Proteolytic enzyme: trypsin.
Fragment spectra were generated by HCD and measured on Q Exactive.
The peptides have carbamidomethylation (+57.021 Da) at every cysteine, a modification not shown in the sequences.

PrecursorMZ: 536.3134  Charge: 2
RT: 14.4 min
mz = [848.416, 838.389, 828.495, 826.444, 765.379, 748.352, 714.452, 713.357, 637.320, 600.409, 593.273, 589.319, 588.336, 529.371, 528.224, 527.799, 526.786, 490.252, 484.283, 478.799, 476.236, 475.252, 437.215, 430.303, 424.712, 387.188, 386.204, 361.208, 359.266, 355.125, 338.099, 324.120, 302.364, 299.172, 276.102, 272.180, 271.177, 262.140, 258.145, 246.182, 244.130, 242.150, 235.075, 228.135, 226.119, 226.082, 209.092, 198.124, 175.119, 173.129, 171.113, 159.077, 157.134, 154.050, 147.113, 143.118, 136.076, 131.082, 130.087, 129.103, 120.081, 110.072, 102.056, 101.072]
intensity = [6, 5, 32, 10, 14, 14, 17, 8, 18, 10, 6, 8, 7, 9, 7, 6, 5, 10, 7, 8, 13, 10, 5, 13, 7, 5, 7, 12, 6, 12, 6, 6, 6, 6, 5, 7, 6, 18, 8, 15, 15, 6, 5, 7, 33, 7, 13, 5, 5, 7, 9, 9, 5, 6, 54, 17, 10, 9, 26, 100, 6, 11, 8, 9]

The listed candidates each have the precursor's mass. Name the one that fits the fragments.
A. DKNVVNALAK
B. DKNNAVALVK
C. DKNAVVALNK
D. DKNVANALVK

(B)
Matched b and y ion counts: 5 for A, 12 for B, 5 for C and 10 for D.

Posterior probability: 99%
Matched peaks: {"y1+": 147.11, "y2+": 246.18, "y3+": 359.27, "y4+": 430.30, "y5+": 529.37, "y6+": 600.41, "y7+": 714.45, "y8+": 828.50, "y9++": 478.80, "b2+": 244.13, "b7+": 713.36, "b8+": 826.44, "y1-H2O+": 129.10, "y1-NH3+": 130.09, "b2-H2O+": 226.12, "prec-NH3++": 527.80, "int. AVA": 242.15}